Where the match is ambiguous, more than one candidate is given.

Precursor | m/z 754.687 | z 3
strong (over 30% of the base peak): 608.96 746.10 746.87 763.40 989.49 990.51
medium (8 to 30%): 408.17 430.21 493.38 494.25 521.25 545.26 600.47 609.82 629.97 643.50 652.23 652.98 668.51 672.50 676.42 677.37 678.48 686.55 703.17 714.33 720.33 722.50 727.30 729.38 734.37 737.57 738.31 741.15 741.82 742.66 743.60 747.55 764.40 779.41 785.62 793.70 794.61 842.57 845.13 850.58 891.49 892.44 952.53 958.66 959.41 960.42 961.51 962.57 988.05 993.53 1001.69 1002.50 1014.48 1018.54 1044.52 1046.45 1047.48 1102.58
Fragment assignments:
b11++	608.96
y12++	652.98
b14++	738.31
y17++	959.41
b19++	1044.52
y10	1102.58
First choice: AWSARRMVDSGGSNSSQFYR
Assignment confidence: very high, 99%
Formula: C95H144N32O31S
Share of listed intensity explained: 10%
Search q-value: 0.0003
From protein: Fucosyltransferase (A0A8W8MYF5)
Residues: 422-441
Protein's organism: Magallana gigas
Measured neutral mass: 2261.039 Da
Residues whose order the peaks leave open: A1-S3, A4-V8, D9-S10, G12-N14, S15-Y19

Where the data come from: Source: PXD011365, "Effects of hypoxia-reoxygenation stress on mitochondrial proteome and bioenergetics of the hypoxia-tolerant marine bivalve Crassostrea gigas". The sample was obtained from Magallana gigas. The protein sample was treated with trypsin for digestion. MS2 resolution: low (0.5 m/z tolerance).